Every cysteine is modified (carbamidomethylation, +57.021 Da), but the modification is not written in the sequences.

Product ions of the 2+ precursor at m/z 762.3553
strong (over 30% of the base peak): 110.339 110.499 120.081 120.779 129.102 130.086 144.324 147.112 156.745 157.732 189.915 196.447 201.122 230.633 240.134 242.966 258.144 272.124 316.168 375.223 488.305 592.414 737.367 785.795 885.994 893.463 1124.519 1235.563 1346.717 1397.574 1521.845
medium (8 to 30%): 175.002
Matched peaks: 147.112 = y1; 375.223 = y3; 488.305 = y4; 893.463 = y7; 1124.519 = y9; 272.124 = b3; 129.102 = y1-H2O; 130.086 = y1-NH3; 258.144 = y2-H2O; 1235.563 = y10-NH3; 120.081 = Imm-F
Best match: DGVQCAFEELVEK
Probability correct: 0.99
PTMs: only the fixed ones
Elemental formula: C65H102N16O24S
Theoretical neutral mass: 1522.6974 Da
Cleavages seen: 6 of 12

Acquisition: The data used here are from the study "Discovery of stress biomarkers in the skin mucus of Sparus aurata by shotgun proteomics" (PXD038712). The biological material was derived from Sparus aurata. Sample details: material: skin mucus; treatment: hypoxia. The protein sample was treated with trypsin for digestion. Source instrument: Q Exactive.